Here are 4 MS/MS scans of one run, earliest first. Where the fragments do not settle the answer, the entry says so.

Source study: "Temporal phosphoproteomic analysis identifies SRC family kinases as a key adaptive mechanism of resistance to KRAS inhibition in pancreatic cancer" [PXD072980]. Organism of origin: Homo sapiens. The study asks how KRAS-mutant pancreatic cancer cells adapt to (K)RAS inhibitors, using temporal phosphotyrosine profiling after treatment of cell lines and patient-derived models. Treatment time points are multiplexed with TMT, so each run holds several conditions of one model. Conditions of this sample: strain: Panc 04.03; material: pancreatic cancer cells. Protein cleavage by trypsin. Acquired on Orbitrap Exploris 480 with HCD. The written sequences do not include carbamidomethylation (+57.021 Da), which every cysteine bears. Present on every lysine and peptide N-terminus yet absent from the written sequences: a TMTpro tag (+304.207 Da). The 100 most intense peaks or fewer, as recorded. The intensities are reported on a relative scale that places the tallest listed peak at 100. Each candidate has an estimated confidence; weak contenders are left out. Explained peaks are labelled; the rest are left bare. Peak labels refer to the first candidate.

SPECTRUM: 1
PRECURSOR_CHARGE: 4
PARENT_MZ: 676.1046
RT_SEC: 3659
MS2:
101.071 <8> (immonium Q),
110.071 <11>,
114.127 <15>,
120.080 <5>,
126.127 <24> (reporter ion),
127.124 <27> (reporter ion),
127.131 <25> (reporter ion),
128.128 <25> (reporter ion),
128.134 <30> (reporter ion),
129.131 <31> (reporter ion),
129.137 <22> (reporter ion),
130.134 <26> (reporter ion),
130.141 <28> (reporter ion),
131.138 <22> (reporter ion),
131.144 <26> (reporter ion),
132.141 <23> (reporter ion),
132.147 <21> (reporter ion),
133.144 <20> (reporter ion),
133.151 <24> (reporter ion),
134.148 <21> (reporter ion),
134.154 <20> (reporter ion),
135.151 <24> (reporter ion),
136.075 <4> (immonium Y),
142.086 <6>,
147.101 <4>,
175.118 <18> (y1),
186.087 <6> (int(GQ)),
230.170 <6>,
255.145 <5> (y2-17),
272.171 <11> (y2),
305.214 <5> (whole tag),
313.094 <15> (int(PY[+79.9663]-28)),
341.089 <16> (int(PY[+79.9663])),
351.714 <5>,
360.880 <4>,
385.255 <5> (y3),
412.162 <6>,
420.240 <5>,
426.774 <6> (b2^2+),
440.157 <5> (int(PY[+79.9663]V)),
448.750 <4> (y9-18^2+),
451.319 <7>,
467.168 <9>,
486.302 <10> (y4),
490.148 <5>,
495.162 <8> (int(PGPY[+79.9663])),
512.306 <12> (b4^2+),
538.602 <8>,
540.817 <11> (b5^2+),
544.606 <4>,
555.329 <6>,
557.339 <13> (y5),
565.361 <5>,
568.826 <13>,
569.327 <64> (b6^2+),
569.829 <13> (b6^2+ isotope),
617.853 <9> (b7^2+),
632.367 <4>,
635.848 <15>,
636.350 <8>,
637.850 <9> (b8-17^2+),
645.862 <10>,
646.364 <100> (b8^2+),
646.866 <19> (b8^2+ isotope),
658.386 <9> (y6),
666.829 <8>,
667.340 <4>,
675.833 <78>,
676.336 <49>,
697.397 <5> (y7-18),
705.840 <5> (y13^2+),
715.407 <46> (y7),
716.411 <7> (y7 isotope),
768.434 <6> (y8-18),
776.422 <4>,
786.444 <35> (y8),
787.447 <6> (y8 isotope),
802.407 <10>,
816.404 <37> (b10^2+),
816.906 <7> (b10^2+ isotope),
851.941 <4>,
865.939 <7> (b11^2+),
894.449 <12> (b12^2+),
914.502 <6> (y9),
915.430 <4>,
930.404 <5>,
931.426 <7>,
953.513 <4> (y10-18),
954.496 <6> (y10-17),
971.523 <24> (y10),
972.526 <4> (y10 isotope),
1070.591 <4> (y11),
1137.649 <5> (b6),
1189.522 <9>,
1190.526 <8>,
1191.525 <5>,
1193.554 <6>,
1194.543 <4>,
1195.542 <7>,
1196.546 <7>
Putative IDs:
#1 KN[+0.9840]GNGGPGPY[+79.9663]VGQAGTATLPR | 0.80
#2 KNGN[+0.9840]GGPGPY[+79.9663]VGQAGTATLPR | 0.10
From protein: Catenin delta-1 (CTNND1, O60716)

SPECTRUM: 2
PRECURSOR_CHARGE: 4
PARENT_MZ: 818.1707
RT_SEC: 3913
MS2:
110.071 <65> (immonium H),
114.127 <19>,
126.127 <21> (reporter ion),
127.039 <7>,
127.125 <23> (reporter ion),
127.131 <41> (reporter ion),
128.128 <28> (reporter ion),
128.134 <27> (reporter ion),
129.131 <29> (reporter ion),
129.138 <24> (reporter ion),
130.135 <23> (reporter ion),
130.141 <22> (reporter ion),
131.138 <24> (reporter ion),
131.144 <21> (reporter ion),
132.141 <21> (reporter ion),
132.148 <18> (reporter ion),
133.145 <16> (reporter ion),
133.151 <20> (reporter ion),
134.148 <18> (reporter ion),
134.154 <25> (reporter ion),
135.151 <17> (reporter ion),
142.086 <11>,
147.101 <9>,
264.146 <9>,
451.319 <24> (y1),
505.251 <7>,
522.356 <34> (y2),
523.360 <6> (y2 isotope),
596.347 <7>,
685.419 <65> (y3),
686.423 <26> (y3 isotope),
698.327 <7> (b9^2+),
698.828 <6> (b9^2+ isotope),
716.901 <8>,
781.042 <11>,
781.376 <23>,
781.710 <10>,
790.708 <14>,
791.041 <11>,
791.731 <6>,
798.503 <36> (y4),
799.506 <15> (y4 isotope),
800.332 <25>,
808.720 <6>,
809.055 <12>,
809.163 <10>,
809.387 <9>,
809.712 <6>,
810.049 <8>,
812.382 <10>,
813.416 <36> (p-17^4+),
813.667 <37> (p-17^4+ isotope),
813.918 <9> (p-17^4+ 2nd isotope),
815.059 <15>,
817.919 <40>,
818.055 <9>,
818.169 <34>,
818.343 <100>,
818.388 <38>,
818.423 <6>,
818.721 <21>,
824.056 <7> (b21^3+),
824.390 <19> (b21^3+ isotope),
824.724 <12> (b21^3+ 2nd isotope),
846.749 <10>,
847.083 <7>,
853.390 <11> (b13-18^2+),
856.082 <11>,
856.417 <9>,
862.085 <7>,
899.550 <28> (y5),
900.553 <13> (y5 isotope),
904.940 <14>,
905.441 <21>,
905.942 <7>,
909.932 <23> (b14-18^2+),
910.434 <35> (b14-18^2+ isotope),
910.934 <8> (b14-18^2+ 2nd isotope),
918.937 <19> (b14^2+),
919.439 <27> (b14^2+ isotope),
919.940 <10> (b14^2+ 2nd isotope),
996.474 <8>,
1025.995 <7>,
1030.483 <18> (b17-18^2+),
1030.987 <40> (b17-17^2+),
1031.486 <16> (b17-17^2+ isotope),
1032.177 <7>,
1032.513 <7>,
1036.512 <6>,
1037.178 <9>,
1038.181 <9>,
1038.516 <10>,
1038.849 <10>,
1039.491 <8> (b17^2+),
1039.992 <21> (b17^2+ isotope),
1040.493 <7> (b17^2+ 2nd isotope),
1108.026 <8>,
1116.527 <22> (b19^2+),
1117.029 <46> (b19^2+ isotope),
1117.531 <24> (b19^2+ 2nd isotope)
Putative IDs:
#1 TSSESIY[+79.9663]SRPGSSIPGSPGHTIYAK via the M+2 peak | 0.99
Share of listed intensity explained: 64% | From protein: Actin-binding LIM protein 1 (ABLIM1, O14639)

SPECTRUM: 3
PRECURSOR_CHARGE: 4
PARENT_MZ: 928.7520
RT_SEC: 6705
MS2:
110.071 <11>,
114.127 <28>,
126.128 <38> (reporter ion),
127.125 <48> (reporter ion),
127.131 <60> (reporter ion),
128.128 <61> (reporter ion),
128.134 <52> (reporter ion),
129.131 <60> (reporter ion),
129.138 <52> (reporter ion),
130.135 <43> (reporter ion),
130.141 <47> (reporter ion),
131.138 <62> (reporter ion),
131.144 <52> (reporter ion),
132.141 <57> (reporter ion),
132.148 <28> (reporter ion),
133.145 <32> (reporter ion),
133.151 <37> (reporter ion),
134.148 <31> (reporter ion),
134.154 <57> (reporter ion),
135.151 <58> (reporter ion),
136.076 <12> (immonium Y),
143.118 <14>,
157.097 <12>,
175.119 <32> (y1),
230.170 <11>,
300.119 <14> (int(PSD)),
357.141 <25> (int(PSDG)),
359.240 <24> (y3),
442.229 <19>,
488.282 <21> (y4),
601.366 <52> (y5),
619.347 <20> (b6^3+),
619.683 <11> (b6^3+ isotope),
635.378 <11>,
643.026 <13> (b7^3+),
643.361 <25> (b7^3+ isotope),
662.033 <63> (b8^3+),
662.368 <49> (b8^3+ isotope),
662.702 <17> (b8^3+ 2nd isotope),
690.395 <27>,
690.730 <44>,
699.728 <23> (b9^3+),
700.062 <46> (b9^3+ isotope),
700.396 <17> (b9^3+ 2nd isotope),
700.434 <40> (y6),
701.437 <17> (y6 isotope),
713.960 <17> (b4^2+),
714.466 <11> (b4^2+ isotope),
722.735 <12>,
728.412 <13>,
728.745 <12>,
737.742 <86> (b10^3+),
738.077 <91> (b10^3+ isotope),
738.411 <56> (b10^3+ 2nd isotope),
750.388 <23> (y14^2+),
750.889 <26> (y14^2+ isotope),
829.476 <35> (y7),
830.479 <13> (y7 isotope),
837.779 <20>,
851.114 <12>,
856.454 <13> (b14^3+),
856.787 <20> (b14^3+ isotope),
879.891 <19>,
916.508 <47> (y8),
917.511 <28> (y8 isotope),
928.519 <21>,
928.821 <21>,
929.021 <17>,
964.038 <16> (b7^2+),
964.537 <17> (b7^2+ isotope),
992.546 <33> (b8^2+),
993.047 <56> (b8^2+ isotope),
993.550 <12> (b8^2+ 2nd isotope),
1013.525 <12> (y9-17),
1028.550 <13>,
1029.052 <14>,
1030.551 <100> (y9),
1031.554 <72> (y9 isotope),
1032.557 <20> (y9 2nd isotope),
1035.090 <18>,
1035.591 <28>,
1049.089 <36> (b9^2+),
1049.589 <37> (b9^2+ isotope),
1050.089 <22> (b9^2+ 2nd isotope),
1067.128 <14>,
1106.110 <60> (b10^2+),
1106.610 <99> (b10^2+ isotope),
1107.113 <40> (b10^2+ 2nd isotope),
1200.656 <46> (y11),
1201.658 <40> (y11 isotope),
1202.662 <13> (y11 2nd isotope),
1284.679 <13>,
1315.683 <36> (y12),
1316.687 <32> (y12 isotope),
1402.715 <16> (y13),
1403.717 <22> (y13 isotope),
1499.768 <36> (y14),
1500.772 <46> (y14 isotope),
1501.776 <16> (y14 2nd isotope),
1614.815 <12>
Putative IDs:
#1 KKEQWY[+79.9663]AGINPSDGINSEVLEAIR via the M+2 peak | 0.98
Share of listed intensity explained: 87% | From protein: Mitotic interactor and substrate of PLK1 (MISP, Q8IVT2)

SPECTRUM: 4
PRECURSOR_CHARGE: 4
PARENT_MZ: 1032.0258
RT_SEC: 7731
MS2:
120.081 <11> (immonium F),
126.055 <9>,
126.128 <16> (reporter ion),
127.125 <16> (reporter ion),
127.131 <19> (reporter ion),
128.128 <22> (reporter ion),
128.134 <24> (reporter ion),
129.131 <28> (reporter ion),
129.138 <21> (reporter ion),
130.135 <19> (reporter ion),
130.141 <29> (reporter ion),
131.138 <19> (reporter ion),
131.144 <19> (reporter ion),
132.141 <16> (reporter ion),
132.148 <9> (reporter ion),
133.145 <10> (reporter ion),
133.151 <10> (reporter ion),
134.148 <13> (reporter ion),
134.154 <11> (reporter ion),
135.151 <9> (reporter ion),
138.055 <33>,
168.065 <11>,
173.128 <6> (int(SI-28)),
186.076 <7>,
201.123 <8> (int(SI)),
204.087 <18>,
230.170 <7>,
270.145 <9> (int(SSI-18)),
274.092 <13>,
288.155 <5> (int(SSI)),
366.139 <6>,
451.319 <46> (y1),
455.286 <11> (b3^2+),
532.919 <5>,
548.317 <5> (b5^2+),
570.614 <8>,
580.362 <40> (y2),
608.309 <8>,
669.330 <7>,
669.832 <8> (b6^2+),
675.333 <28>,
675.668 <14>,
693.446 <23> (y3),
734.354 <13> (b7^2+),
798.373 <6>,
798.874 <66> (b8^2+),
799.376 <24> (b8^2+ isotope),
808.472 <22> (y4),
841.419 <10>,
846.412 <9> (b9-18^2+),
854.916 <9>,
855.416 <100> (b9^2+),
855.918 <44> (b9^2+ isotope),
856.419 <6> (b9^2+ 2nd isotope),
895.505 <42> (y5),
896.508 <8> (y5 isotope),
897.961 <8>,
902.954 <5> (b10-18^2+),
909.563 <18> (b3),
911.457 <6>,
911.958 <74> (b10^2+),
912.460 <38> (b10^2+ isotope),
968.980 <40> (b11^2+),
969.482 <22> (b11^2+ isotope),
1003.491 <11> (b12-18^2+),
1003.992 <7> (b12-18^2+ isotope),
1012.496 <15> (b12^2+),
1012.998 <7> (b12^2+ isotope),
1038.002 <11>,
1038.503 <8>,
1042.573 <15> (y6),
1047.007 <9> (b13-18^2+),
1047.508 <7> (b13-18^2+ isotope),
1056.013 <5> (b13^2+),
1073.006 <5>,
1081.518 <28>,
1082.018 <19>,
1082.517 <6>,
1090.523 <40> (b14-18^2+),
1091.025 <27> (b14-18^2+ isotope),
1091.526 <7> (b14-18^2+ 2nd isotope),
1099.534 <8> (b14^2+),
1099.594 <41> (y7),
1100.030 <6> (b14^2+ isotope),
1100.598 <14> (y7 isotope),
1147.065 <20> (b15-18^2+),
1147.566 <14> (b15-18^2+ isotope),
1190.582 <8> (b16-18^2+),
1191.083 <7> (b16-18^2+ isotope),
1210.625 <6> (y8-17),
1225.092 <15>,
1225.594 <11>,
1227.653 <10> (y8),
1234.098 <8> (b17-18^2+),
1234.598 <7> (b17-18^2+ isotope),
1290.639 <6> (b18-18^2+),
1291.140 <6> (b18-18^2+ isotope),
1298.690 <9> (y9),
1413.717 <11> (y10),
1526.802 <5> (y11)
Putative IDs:
#1 GKDGEY[+79.9663]EELLNSSSISSLLDAQGFSDLEK via the M+1 peak | 0.99
Share of listed intensity explained: 81% | From protein: Liprin-beta-1 (PPFIBP1, Q86W92)